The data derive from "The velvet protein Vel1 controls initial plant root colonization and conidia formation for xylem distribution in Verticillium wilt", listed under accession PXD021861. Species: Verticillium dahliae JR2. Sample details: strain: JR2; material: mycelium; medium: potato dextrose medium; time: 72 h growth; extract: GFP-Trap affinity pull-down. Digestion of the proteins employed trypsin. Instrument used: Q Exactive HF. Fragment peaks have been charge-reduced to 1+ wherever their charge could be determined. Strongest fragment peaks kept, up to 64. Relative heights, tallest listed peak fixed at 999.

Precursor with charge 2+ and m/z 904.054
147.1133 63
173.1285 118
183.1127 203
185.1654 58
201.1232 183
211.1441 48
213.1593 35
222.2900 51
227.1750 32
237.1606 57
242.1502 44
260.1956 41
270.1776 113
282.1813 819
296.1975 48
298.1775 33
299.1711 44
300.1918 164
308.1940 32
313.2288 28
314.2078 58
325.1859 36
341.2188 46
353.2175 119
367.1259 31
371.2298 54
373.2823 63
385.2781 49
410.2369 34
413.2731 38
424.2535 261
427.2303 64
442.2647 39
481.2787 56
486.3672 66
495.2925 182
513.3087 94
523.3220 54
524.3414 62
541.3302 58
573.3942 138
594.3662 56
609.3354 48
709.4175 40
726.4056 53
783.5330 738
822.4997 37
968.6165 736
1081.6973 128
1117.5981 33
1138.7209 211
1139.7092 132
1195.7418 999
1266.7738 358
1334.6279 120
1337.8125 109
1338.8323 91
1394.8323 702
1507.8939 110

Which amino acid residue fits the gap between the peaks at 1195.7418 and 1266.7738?
Measured gap 71.0320 versus residue mass 71.0371: a match to alanine (A).

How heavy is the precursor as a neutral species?
The expression (m/z − 1.00728) × 2 evaluates to 1806.093 Da.

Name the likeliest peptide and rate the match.
VTVLGAAGGIGQPLSLLLK
Est. probability: 99%

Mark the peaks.
147.11: y1
260.20: y2
373.28: y3
486.37: y4
573.39: y5
783.53: y7
968.62: y9
1081.70: y10
1138.72: y11
1195.74: y12
1266.77: y13
1337.81: y14
1394.83: y15
1507.89: y16
201.12: b2
300.19: b3
413.27: b4
541.33: b6
726.41: b9
183.11: b2-H2O
282.18: b3-H2O
523.32: b6-H2O
594.37: b7-H2O
173.13: a2
385.28: a4
185.17: internal VL-CO
211.14: internal PL
213.16: internal VL
227.18: internal LL
242.15: internal LGA
296.20: internal TVL-H2O
298.18: internal PLS
299.17: internal IGQ
314.21: internal TVL
341.22: internal VLGA
371.23: internal TVLG
524.34: internal PLSLL

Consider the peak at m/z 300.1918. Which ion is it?
Assignment for m/z 300.1918: b3, i.e. the first 3 residues (VTV), charge 1+.

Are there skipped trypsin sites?
None present.